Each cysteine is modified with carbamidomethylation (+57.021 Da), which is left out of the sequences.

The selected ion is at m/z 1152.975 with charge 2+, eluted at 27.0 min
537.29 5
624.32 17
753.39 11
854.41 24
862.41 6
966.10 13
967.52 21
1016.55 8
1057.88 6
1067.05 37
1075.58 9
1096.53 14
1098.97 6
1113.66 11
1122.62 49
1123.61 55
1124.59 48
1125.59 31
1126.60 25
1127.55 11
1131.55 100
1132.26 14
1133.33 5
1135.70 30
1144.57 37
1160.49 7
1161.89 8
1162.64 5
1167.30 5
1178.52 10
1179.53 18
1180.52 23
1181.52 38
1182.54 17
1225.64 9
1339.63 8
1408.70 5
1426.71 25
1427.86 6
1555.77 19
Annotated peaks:
m/z 537.29: y4
m/z 624.32: y5
m/z 753.39: y6
m/z 854.41: y7
m/z 967.52: y8
m/z 1096.53: y9
m/z 1225.64: y10
m/z 1339.63: y11
m/z 1426.71: y12
m/z 1555.77: y13
m/z 966.10: y16^2
m/z 1016.55: y17^2
m/z 1067.05: y18^2
m/z 1408.70: y12-H2O
m/z 862.41: b7-NH3
m/z 1427.86: y12 iso1
Peptide call: (+43.01)-ETTCSKESNEELTESCETK (90%)
Modified residues: carbamylation on the N-terminus; Theoretical neutral mass: 2303.9370 Da; Backbone bonds with an ion: 13 of 18; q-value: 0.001; Species: Homo sapiens; Precursor neutral mass: 2303.935 Da; Stretches of unproven order: C4-K6, C16-K19

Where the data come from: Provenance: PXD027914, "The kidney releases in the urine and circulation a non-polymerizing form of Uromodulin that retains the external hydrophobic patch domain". The sample analysed here came from Homo sapiens. Sample details: method: Orbitrap Fusion Lumos, trypsin digest, CID. Proteolysis: trypsin. Fragmentation | CID. Fragment masses are of low resolution, good to about 0.5 m/z.